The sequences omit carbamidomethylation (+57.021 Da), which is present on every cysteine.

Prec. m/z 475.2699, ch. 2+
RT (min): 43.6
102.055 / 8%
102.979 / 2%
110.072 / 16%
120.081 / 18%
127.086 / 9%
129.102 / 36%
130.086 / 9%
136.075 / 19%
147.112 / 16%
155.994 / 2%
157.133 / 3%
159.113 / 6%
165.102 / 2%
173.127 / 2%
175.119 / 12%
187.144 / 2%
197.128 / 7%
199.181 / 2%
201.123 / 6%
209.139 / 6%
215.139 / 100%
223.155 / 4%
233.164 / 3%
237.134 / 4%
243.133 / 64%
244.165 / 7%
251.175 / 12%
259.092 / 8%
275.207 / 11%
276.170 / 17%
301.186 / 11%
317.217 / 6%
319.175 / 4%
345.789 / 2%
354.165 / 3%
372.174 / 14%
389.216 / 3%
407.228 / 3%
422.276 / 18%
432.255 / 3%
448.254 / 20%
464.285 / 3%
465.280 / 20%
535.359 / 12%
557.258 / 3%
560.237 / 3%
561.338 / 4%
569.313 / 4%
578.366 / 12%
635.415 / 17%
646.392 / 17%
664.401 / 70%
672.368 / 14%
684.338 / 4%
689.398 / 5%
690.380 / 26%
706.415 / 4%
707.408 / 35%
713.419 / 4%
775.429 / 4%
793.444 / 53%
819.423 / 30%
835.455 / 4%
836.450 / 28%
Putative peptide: IEEIFK[Carbamyl]K (75%)
Precursor neutral mass: 948.525 Da
Assigned peaks: E immonium = 102.055 | F immonium = 120.081 | y1-H2O+ = 129.102 | y1-NH3+ = 130.086 | y1+ = 147.112 | a2+ = 215.139 | b2+ = 243.133 | int. EE = 259.092 | y2-NH3+ = 301.186 | int. FK[Carbamyl] = 319.175 | b3-H2O+ = 354.165 | b3+ = 372.174 | y3-NH3+ = 448.254 | y3+ = 465.280 | y4-NH3+ = 561.338 | y4+ = 578.366 | y5-H2O+ = 689.398 | y5-NH3+ = 690.380 | y5+ = 707.408 | y6-NH3+ = 819.423 | y6+ = 836.450

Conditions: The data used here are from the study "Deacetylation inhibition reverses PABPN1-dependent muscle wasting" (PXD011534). Species sampled: Mus musculus. Conditions of this sample: genotype: PABPN1 knockdown (shRNA); extract: acetyl-lysine peptide enrichment. Protein digestion was performed with trypsin. The instrument in this experiment was Q Exactive.